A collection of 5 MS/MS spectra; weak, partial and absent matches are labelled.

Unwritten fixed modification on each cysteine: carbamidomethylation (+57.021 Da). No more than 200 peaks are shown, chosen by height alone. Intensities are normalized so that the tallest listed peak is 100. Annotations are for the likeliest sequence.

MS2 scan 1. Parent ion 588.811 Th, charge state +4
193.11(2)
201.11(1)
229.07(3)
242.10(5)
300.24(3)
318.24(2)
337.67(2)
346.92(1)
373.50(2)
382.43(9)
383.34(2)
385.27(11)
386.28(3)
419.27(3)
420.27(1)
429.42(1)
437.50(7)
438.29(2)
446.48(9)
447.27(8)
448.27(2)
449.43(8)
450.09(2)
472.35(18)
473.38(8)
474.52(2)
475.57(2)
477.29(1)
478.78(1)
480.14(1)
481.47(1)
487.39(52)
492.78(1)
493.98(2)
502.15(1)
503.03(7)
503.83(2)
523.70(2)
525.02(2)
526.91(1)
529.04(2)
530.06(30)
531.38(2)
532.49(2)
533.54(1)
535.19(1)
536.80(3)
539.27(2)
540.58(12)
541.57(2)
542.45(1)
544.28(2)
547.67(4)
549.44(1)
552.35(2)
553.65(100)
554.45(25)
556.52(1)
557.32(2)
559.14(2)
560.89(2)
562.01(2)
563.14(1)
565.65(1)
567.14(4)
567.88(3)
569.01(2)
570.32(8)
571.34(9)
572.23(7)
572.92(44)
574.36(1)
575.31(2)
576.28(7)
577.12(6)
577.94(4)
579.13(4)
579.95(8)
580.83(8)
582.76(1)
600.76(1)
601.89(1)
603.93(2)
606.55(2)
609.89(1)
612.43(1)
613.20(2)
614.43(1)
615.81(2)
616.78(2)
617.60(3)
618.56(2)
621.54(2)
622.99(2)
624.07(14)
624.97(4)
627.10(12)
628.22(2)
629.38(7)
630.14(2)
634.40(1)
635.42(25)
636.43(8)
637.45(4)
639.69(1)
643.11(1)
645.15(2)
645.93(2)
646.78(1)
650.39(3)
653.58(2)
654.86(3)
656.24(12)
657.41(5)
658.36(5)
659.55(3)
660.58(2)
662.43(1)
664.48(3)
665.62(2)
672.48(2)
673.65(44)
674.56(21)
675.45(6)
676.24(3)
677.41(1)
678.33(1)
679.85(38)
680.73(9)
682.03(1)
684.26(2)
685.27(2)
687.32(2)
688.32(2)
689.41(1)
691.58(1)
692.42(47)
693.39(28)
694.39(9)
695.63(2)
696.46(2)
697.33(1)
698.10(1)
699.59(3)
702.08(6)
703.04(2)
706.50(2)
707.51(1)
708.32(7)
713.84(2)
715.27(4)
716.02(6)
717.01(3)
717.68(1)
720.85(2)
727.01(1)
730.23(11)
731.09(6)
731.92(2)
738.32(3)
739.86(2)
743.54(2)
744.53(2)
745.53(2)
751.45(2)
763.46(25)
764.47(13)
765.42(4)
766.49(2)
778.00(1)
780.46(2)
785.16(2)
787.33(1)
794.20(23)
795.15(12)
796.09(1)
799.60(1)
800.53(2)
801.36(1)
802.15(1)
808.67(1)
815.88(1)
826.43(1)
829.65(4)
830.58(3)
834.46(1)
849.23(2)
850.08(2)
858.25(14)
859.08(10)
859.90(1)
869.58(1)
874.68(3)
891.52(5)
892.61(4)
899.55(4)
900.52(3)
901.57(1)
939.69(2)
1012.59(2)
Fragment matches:
385.27 → y(3)
472.35 → y(4)
635.42 → y(5)
692.42 → y(6)
763.46 → y(7)
382.43 → y(7)++
891.52 → y(8)
446.48 → y(8)++
229.07 → b(2)
300.24 → b(3)
544.28 → b(5)
624.07 → b(12)++
673.65 → b(13)++
730.23 → b(14)++
794.20 → b(15)++
858.25 → b(17)++
386.28 → y(3) 13C
636.43 → y(5) 13C
764.47 → y(7) 13C
First choice: VEAFPGKTDGMLVIQAGYSPLR via the M+3 peak, secure, 99%

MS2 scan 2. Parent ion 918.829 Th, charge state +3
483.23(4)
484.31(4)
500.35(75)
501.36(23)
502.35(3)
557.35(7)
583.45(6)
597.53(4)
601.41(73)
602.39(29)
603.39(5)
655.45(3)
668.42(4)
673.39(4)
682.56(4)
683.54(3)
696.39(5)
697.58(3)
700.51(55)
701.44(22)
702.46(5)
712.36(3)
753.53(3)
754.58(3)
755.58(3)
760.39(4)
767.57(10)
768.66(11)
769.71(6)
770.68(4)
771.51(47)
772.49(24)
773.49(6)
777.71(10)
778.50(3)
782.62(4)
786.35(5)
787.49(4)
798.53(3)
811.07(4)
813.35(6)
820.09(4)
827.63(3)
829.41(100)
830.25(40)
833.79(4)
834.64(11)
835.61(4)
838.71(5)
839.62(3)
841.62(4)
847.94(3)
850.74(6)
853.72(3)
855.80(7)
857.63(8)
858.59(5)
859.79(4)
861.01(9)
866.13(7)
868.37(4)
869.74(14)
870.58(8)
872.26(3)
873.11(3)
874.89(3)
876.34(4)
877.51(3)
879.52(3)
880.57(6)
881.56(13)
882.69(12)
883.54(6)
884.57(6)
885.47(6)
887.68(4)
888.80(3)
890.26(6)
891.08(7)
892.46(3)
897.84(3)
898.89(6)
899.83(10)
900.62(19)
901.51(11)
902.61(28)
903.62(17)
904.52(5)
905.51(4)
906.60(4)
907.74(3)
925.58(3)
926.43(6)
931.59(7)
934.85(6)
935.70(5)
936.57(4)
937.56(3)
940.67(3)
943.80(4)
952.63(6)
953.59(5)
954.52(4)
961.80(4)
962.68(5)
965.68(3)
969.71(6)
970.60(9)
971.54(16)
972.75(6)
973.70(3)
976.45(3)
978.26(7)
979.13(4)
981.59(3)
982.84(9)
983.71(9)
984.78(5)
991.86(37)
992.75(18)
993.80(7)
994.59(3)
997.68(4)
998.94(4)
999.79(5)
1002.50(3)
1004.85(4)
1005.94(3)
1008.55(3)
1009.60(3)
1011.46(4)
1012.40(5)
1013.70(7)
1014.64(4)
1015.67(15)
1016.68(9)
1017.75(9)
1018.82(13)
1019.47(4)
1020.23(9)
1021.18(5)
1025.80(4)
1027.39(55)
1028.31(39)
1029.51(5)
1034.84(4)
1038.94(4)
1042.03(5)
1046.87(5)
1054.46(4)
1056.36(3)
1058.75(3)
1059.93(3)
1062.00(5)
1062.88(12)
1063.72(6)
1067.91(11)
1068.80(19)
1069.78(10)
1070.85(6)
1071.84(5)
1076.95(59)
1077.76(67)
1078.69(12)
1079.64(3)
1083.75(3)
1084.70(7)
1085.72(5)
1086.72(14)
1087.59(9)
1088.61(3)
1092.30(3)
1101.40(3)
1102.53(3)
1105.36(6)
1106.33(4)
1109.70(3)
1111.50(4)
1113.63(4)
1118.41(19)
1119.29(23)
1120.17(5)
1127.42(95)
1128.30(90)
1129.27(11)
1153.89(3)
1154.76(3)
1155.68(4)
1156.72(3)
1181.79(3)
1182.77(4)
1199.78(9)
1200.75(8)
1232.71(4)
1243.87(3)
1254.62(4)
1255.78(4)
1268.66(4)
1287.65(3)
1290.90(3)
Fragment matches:
500.35 → y(4)
601.41 → y(5)
700.51 → y(6)
771.51 → y(7)
902.61 → y(8)
1015.67 → y(9)
1086.72 → y(10)
1199.78 → y(11)
767.57 → b(9)
881.56 → b(10)
834.64 → b(17)++
991.86 → b(20)++
1027.39 → b(21)++
1076.95 → b(22)++
1127.42 → b(23)++
1018.82 → b(21)-H2O++
501.36 → y(4) 13C
602.39 → y(5) 13C
701.44 → y(6) 13C
772.49 → y(7) 13C
903.62 → y(8) 13C
1016.68 → y(9) 13C
1087.59 → y(10) 13C
1200.75 → y(11) 13C
First choice: VGKGGAIIANPN[Deamidated]CSTIIALMAVTPLDR via the M+1 peak, uncertain, 40%; VGKGGAIIANPNCSTIIALMAVTPLDR via the M+2 peak, uncertain, 40%; VGKGGAIIAN[Deamidated]PNCSTIIALMAVTPLDR via the M+1 peak, outside chance, 10%
The 1 Da shift has two readings: isotope or deamidation.

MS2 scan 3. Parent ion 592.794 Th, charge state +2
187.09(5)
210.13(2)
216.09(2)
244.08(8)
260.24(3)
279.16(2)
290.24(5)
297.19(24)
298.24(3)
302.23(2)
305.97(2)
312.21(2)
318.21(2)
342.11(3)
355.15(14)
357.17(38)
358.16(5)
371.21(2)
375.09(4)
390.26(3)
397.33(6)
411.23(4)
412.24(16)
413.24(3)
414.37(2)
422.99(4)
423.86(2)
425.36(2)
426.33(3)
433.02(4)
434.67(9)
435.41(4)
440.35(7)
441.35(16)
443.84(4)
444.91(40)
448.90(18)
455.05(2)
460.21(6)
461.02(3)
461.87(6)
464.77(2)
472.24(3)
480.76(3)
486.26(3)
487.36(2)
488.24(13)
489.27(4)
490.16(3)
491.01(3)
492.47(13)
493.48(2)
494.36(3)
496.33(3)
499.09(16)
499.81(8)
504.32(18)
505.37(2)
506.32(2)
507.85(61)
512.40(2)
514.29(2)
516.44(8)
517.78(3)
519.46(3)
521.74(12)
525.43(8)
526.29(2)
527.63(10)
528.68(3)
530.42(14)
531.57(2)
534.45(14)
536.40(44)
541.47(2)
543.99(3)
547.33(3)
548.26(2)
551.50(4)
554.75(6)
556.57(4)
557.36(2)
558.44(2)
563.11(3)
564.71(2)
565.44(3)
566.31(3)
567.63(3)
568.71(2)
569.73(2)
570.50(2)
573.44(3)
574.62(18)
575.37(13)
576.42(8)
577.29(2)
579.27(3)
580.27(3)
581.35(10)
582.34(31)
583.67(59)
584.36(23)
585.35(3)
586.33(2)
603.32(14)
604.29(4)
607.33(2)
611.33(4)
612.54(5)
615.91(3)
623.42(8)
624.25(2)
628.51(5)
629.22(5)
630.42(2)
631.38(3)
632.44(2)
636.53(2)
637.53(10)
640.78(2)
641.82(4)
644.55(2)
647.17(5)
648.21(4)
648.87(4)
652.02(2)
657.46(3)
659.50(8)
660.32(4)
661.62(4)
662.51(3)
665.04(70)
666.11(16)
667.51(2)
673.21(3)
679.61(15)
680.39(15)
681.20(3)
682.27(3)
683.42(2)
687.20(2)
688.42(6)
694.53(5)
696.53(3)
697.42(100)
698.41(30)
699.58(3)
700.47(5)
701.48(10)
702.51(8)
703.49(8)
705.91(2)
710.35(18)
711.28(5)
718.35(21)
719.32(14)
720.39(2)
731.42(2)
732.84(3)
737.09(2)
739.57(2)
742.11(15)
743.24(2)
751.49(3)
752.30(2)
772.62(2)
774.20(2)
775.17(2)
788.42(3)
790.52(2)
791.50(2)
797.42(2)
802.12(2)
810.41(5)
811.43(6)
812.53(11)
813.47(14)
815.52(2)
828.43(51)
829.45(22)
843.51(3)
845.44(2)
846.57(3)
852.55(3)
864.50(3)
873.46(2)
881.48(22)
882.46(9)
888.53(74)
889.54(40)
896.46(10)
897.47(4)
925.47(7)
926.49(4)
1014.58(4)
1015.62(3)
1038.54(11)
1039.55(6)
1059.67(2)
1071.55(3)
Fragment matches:
260.24 → y(2)
397.33 → y(3)
525.43 → y(4)
582.34 → y(5)
697.42 → y(6)
828.43 → y(7)
1014.58 → y(8)
507.85 → y(8)++
1071.55 → y(9)
536.40 → y(9)++
357.17 → b(3)
488.24 → b(4)
603.32 → b(5)
788.42 → b(7)
925.47 → b(8)
1038.54 → b(9)
583.67 → precursor-H2O++
358.16 → b(3) 13C
489.27 → b(4) 13C
526.29 → y(4) 13C
604.29 → b(5) 13C
698.41 → y(6) 13C
829.45 → y(7) 13C
926.49 → b(8) 13C
1015.62 → y(8) 13C
1039.55 → b(9) 13C
First choice: LGWMN[Deamidated]GQHLK, secure, 99%

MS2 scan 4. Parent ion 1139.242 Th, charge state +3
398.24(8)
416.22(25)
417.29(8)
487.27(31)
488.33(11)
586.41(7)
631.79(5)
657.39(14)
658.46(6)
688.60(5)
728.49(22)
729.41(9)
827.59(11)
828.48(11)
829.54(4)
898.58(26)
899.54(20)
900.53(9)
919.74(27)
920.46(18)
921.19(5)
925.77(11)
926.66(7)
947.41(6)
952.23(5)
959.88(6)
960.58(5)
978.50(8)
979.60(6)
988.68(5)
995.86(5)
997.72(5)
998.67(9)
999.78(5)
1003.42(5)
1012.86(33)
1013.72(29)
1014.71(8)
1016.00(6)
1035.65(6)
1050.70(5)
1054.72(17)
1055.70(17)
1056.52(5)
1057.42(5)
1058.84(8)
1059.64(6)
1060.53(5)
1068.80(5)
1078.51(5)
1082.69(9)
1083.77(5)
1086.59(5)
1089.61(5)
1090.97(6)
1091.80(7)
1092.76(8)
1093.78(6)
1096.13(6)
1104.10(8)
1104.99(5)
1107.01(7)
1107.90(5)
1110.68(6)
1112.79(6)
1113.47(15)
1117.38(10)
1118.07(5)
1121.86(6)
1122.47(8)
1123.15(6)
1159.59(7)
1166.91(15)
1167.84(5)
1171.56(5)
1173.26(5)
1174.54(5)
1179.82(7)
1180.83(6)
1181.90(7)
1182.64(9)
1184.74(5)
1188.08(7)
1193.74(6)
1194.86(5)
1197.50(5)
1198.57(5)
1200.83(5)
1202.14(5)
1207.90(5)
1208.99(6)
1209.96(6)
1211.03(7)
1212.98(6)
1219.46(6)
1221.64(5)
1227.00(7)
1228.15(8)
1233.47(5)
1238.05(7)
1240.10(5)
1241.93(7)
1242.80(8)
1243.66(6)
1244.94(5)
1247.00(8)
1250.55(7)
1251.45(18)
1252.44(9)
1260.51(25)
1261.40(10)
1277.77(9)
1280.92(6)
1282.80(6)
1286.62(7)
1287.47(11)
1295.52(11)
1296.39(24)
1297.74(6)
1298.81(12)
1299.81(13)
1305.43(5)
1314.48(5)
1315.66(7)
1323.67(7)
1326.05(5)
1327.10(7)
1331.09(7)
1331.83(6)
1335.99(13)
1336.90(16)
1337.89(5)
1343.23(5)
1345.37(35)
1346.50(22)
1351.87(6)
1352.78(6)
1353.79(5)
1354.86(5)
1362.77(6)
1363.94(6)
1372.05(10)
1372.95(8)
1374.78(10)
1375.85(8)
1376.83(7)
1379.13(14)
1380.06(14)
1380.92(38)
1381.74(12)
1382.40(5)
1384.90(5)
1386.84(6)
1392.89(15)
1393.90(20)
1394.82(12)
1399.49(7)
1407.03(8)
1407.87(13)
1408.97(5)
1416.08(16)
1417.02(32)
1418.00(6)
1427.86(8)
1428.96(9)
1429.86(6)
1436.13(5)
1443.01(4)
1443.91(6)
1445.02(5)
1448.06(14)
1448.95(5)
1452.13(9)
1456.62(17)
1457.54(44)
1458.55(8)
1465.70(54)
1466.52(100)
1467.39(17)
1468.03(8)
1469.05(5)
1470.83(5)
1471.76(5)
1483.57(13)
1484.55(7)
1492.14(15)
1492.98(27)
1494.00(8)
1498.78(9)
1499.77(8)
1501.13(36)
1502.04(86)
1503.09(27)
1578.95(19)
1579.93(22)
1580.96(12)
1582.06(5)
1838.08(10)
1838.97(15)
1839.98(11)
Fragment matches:
416.22 → y(4)
487.27 → y(5)
586.41 → y(6)
657.39 → y(7)
728.49 → y(8)
827.59 → y(9)
898.58 → y(10)
997.72 → y(11)
1054.72 → y(12)
1298.81 → y(14)
1427.86 → y(15)
1498.78 → y(16)
1838.08 → y(19)
919.74 → y(19)++
1012.86 → y(20)++
1502.04 → y(30)++
978.50 → b(10)
1392.89 → b(14)
1578.95 → b(15)
1117.38 → b(21)++
1295.52 → b(25)++
1416.08 → b(28)++
1465.70 → b(29)++
1501.13 → b(30)++
960.58 → b(10)-H2O
1374.78 → b(14)-H2O
1335.99 → b(26)-H2O++
417.29 → y(4) 13C
488.33 → y(5) 13C
658.46 → y(7) 13C
729.41 → y(8) 13C
1375.85 → b(14)-H2O 13C
1499.77 → y(16) 13C
1579.93 → b(15) 13C
First choice: LTAQHGADALLSTIWPLEAEDEGVAVAAVAPN[Deamidated]GK, probable, 85%

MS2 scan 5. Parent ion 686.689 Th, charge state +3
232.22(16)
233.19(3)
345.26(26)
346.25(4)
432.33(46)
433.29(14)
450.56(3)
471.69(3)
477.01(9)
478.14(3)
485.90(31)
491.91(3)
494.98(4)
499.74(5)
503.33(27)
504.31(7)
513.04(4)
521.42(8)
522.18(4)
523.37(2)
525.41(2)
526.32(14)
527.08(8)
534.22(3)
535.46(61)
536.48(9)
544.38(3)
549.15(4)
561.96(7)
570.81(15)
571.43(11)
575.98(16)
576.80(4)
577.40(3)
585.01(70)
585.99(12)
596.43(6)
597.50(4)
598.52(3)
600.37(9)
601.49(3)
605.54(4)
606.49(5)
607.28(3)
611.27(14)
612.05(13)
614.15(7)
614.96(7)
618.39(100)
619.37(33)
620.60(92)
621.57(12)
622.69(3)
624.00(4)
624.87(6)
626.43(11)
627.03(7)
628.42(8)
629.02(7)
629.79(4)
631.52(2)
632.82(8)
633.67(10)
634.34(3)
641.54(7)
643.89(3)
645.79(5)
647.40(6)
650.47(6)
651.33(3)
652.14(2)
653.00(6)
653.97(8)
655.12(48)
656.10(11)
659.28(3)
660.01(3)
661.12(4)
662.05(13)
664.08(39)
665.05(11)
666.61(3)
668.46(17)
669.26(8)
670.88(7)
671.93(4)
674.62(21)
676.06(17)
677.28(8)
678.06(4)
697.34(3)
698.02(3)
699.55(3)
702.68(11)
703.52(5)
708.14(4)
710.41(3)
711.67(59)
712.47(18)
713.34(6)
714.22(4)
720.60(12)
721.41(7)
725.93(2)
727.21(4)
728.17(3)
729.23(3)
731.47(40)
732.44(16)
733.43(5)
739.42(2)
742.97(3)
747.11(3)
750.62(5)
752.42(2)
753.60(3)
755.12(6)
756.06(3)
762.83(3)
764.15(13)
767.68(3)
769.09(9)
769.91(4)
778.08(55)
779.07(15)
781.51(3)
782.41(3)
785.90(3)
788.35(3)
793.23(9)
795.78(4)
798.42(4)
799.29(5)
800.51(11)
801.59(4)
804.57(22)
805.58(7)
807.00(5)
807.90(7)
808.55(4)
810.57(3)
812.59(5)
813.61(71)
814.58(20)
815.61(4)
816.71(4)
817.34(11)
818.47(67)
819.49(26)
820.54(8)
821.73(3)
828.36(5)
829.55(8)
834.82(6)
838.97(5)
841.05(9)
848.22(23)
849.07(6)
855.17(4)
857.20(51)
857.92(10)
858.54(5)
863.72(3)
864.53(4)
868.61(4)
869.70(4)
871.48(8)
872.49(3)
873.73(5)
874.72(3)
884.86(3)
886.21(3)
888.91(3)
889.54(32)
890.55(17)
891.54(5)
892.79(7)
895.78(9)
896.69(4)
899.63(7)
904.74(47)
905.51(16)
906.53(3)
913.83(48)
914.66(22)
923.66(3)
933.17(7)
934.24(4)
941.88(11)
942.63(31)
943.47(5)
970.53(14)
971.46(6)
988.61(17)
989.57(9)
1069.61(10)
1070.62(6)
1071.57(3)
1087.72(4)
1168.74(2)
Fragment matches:
232.22 → y(2)
345.26 → y(3)
432.33 → y(4)
503.33 → y(5)
618.39 → y(6)
731.47 → y(7)
818.47 → y(8)
889.54 → y(9)
988.61 → y(10)
1087.72 → y(11)
970.53 → b(10)
485.90 → b(10)++
1069.61 → b(11)
535.46 → b(11)++
1168.74 → b(12)
585.01 → b(12)++
620.60 → b(13)++
664.08 → b(14)++
720.60 → b(15)++
778.08 → b(16)++
813.61 → b(17)++
857.20 → b(18)++
913.83 → b(19)++
600.37 → y(6)-H2O
526.32 → b(11)-H2O++
575.98 → b(12)-H2O++
655.12 → b(14)-H2O++
711.67 → b(15)-H2O++
769.09 → b(16)-H2O++
804.57 → b(17)-H2O++
904.74 → b(19)-H2O++
433.29 → y(4) 13C
504.31 → y(5) 13C
601.49 → y(6)-H2O 13C
619.37 → y(6) 13C
732.44 → y(7) 13C
819.49 → y(8) 13C
890.55 → y(9) 13C
971.46 → b(10) 13C
989.57 → y(10) 13C
First choice: ADSRDPSVAAVVASLDASLGR via the M+1 peak, secure, 99%

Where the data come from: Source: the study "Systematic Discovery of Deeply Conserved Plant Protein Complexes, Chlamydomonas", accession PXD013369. Derived from Chlamydomonas reinhardtii. Sample details: run type: fraction series; strain: UTEX 2337 (cell wall-less); material: whole cells; extract: nuclear extract (CelLytic PN kit); method: size exclusion fractionation (BioSep-SEC-s4000), Orbitrap Fusion; fraction: 34. Protease for the digest: trypsin. The fragment scans are low resolution (about ±0.5 m/z).